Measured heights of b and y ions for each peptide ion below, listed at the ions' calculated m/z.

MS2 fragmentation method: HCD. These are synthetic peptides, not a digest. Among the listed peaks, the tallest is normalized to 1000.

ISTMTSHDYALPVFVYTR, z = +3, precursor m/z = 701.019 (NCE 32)
(175.119,82) = y1
(201.123,90) = b2
(276.167,23) = y2
(439.230,162) = y3
(441.248,205) = y7^2+
(538.298,196) = y4
(685.367,745) = y5
(740.883,45) = y12^2+
(784.435,264) = y6
(873.377,129) = b8
(881.488,1000) = y7
(950.967,22) = y16^2+
(994.572,35) = y8
(1036.440,112) = b9
(1065.609,26) = y9
(1107.478,556) = b10
(1220.562,216) = b11
(1228.672,52) = y10
(1343.699,17) = y11

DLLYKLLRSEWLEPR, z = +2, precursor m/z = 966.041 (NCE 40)
(175.119,240) = y1
(229.118,308) = b2
(272.172,1000) = y2
(342.202,195) = b3
(401.214,24) = y3
(505.266,33) = b4
(514.298,17) = y4
(616.356,17) = b10^2+
(633.361,11) = b5
(649.864,9) = y10^2+
(700.378,93) = y5
(709.396,13) = b11^2+
(713.912,10) = y11^2+
(746.445,61) = b6
(795.444,23) = y12^2+
(829.420,20) = y6
(830.459,10) = b13^2+
(851.986,10) = y13^2+
(859.529,20) = b7
(908.528,187) = y14^2+
(916.452,95) = y7
(1015.630,25) = b8
(1231.704,68) = b10
(1417.784,26) = b11
(1530.868,30) = b12
(1659.911,139) = b13

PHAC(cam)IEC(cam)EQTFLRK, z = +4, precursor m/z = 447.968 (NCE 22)
(147.113,52) = y1
(233.597,93) = b4^2+
(290.139,15) = b5^2+
(303.214,13) = y2
(306.156,32) = b3
(354.660,84) = b6^2+
(361.187,34) = y8^3+
(396.740,32) = y6^2+
(404.201,18) = y9^3+
(416.298,32) = y3
(441.896,169) = y10^3+
(461.261,92) = y7^2+
(466.187,524) = b4
(541.277,1000) = y8^2+
(563.226,20) = b9^2+
(563.366,32) = y4
(564.605,18) = y13^3+
(579.271,248) = b5
(605.798,585) = y9^2+
(662.340,72) = y10^2+
(664.414,60) = y5
(708.313,37) = b6
(792.473,28) = y6

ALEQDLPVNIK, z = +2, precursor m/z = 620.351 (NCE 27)
(147.113,58) = y1
(185.128,427) = b2
(260.197,49) = y2
(285.684,31) = y5^2+
(314.171,131) = b3
(342.226,5) = y6^2+
(374.240,114) = y3
(442.230,31) = b4
(463.769,59) = y8^2+
(473.308,37) = y4
(528.290,67) = y9^2+
(557.257,87) = b5
(570.361,1000) = y5
(584.832,33) = y10^2+
(670.341,57) = b6
(683.445,245) = y6
(798.472,413) = y7
(866.462,8) = b8
(926.531,343) = y8
(980.505,12) = b9
(1055.573,297) = y9
(1093.589,13) = b10

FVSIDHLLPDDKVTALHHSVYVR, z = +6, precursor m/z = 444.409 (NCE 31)
(175.119,487) = y1
(247.144,281) = b2
(274.187,379) = y2
(380.709,646) = y6^2+
(437.251,1000) = y3
(449.238,474) = y7^2+
(470.605,87) = y12^3+
(505.780,79) = y8^2+
(508.948,281) = y13^3+
(536.319,239) = y4
(541.299,334) = y9^2+
(547.290,211) = y14^3+
(579.641,741) = y15^3+
(591.823,843) = y10^2+
(617.336,104) = y16^3+
(623.351,756) = y5
(641.357,548) = y11^2+
(705.404,102) = y12^2+
(760.410,455) = y6
(820.431,94) = y14^2+
(897.469,158) = y7

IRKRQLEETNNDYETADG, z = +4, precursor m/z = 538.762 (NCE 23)
(191.066,625) = y2
(262.103,39) = y3
(423.574,48) = b10^3+
(461.588,163) = b11^3+
(499.930,486) = b12^3+
(527.312,95) = b8^2+
(554.285,177) = b13^3+
(577.836,76) = b9^2+
(597.299,220) = b14^3+
(630.982,358) = b15^3+
(634.857,412) = b10^2+
(654.661,44) = b16^3+
(655.257,45) = y6
(691.879,156) = b11^2+
(693.003,75) = b17^3+
(749.392,1000) = b12^2+
(830.924,493) = b13^2+
(895.445,500) = b14^2+
(945.969,110) = b15^2+

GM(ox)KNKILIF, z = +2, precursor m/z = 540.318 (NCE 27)
(166.086,522) = y1
(205.064,147) = b2
(279.170,594) = y2
(333.159,36) = b3
(344.694,60) = b6^2+
(392.254,40) = y3
(401.236,430) = b7^2+
(438.289,105) = y7^2+
(447.202,31) = b4
(457.778,1000) = b8^2+
(511.807,44) = y8^2+
(575.297,82) = b5
(633.433,34) = y5
(688.381,277) = b6
(747.476,115) = y6
(801.465,700) = b7
(875.571,178) = y7
(914.549,139) = b8

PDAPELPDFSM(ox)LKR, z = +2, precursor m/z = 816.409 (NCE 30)
(175.119,232) = y1
(213.087,713) = b2
(284.124,834) = b3
(303.214,26) = y2
(381.177,52) = b4
(505.260,138) = y8^2+
(510.219,373) = b5
(561.802,86) = y9^2+
(623.304,405) = b6
(650.365,31) = y5
(674.850,130) = y11^2+
(710.369,92) = y12^2+
(720.356,23) = b7
(797.434,169) = y6
(835.383,23) = b8
(912.461,25) = y7
(1009.514,1000) = y8
(1122.598,88) = y9
(1251.640,56) = y10
(1348.693,129) = y11

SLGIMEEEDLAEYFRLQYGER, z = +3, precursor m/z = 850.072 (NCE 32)
(175.119,109) = y1
(201.123,212) = b2
(258.145,470) = b3
(304.162,9) = y2
(361.183,16) = y3
(371.229,65) = b4
(502.269,14) = b5
(524.246,26) = y4
(534.783,12) = y8^2+
(616.315,78) = y9^2+
(652.305,18) = y5
(680.836,43) = y10^2+
(716.354,90) = y11^2+
(765.389,33) = y6
(772.896,373) = y12^2+
(830.410,133) = y13^2+
(894.931,191) = y14^2+
(959.453,352) = y15^2+
(1023.974,452) = y16^2+
(1089.494,1000) = y17^2+
(1146.036,70) = y18^2+
(1174.547,412) = y19^2+
(1231.622,9) = y9